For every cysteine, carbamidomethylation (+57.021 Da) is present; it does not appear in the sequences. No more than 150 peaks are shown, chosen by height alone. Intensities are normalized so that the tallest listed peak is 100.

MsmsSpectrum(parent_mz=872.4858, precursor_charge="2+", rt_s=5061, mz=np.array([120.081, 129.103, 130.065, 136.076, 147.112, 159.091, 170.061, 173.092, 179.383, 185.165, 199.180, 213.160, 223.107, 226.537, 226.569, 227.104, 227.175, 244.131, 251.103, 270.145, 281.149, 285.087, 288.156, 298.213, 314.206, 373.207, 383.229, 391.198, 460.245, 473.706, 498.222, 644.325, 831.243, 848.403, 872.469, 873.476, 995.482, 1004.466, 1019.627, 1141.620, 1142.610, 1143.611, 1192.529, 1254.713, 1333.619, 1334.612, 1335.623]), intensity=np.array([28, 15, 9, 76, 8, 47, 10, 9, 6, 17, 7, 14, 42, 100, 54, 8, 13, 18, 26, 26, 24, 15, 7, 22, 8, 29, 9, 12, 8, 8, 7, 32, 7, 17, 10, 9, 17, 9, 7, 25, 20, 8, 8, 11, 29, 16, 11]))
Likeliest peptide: TAAFVIPSLQQIDVNK
Match confidence: 0.90
Modifications: none
Molecular formula: C79H130N20O24
Error: +0.2 ppm
Bond coverage: 6 of 15
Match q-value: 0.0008
From protein: RNA helicase (FOMPIDRAFT_101552, S8DPP3)
Measured neutral mass: 1742.957 Da
Order not shown by the fragments: T1-A2, P7-N15
Peaks accounted for: imm. F = 120.08; y1-18 = 129.10; y1 = 147.11; b2 = 173.09; b3 = 244.13; b4 = 391.20; y10 = 1141.62; y11 = 1254.71

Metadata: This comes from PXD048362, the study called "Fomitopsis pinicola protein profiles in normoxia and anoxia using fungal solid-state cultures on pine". The sample under study is from Fomitopsis pinicola. For digestion, trypsin was used. Instrument of acquisition: Orbitrap Exploris 480.